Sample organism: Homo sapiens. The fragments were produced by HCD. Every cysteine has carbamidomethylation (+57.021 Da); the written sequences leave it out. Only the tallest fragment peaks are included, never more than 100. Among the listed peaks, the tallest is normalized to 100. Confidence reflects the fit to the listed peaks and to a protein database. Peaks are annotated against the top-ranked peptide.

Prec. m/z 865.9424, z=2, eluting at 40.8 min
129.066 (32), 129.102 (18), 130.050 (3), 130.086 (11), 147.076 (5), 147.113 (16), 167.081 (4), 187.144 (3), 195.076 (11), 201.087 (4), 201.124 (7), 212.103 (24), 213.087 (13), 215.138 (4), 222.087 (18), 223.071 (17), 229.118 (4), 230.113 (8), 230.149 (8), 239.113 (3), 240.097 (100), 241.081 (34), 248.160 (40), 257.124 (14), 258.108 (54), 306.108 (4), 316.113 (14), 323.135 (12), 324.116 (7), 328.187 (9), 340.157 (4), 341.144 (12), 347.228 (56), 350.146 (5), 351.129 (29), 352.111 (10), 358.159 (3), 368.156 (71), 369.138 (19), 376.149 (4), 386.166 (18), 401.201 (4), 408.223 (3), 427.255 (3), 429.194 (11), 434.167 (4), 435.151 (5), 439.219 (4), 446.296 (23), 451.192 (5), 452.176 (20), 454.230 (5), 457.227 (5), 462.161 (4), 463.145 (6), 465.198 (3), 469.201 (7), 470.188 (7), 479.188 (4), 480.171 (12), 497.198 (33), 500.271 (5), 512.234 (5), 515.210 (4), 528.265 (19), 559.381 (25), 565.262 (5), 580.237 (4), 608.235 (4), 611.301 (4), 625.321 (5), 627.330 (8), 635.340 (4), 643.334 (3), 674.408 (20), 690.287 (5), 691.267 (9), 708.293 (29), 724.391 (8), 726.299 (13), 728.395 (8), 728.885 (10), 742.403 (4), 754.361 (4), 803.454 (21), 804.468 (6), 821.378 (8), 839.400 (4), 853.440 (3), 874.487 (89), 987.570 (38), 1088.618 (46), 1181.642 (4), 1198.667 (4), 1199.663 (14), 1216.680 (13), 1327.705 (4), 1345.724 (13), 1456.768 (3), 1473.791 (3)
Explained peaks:
ion	m/z
y1	147.113
y2	248.160
y3	347.228
y4	446.296
y5	559.381
y6	674.408
y7	803.454
y8	874.487
y9	987.570
y10	1088.618
y11	1216.680
y12	1345.724
b2	258.108
b3	386.166
b4	515.210
y1-H2O	129.102
y1-NH3	130.086
y2-H2O	230.149
y11-H2O	1198.667
y12-H2O	1327.705
y13-NH3++	728.885
b2-H2O	240.097
b2-NH3	241.081
b3-H2O	368.156
b3-NH3	369.138
b4-H2O	497.198
b6-H2O	726.299
a2	230.113
int(TI-CO)	187.144
int(AE)	201.087
int(VT)	201.124
int(TI)	215.138
int(DL)	229.118
int(QQ)	257.124
int(AED)	316.113
int(DLV)	328.187
int(EDL)	358.159
int(DLVV)	427.255
int(IAED)	429.194
int(EDLV)	457.227
Proposed peptide: EQQEQTIAEDLVVTK
Confidence: 0.99
Chemical formula: C73H123N19O29; Theoretical neutral mass: 1729.8734 Da; Precursor mass error: -1.8 ppm